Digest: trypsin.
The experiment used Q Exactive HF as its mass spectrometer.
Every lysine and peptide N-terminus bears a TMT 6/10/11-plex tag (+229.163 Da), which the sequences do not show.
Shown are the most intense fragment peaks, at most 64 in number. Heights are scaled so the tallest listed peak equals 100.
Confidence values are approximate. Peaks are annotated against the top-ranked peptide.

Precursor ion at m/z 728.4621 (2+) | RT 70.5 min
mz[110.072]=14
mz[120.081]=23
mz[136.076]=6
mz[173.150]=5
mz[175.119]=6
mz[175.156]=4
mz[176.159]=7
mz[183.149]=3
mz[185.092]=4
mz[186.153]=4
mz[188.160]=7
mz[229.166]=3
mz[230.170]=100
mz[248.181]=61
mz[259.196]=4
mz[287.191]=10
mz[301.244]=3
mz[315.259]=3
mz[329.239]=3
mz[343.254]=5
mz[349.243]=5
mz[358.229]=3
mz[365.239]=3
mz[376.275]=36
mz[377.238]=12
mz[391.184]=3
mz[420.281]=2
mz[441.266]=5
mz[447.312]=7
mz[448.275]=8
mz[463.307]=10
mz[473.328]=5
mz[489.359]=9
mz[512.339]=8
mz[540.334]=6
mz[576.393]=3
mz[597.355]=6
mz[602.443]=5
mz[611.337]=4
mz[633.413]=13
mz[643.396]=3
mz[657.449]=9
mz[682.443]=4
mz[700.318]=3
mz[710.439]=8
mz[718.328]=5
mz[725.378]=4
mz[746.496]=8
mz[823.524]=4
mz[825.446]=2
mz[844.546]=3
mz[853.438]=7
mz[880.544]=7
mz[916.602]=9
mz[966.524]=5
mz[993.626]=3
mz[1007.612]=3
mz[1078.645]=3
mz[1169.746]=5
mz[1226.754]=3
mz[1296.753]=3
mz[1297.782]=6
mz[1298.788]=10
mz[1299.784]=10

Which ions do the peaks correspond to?
ion	m/z
whole tag	230.170
a1	259.196
b1	287.191
y5-NH3^2	365.239
y1	376.275
b3	441.266
y2	463.307
a4	512.339
b4	540.334
y3	576.393
b5	597.355
y4	633.413
a6	682.443
b6	710.439
y5	746.496
b7	823.524
b8	880.544
y7	916.602
b9	993.626
y10	1169.746

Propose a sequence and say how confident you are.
{"GPGVGLLGISK": "very high, 99%"}

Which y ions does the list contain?
y1, y2, y3, y4, y5, y7 and y10.

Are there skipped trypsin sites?
None were missed.